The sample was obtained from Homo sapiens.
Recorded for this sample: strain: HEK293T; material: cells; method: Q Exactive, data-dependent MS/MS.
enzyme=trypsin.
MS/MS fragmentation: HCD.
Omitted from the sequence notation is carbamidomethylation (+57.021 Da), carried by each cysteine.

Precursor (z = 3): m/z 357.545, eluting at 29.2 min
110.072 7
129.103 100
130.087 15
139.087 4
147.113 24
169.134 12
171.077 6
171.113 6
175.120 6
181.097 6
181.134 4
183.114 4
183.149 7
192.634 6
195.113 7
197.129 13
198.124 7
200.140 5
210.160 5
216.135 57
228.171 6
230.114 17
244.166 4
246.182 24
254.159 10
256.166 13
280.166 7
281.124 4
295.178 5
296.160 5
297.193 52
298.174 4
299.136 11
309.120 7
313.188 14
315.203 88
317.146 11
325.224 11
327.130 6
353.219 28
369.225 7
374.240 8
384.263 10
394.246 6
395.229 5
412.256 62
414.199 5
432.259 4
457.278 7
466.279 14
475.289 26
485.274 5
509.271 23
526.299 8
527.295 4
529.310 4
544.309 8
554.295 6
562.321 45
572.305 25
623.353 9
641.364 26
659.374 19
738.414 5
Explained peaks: 147.11 = y1 | 246.18 = y2 | 374.24 = y3 | 475.29 = y4 | 562.32 = y5 | 659.37 = y6 | 216.14 = b2 | 315.20 = b3 | 412.26 = b4 | 129.10 = y1-H2O | 130.09 = y1-NH3 | 228.17 = y2-H2O | 457.28 = y4-H2O | 544.31 = y5-H2O | 641.36 = y6-H2O | 738.41 = y7-H2O | 198.12 = b2-H2O | 297.19 = b3-H2O | 298.17 = b3-NH3 | 394.25 = b4-H2O | 395.23 = b4-NH3 | 384.26 = a4 | 169.13 = internal-VP-CO | 195.11 = internal-PP | 197.13 = internal-VP | 230.11 = internal-TQ | 299.14 = internal-STQ-H2O | 317.15 = internal-STQ | 325.22 = internal-KVP | 414.20 = internal-PSTQ
Sequence: SKVPPSTQVK
Match confidence: very high
Other contenders: n/a
Formula: C47H83N13O15
Bonds covered: 8 of 9
Taxon: Homo sapiens
Precursor neutral mass: 1069.613 Da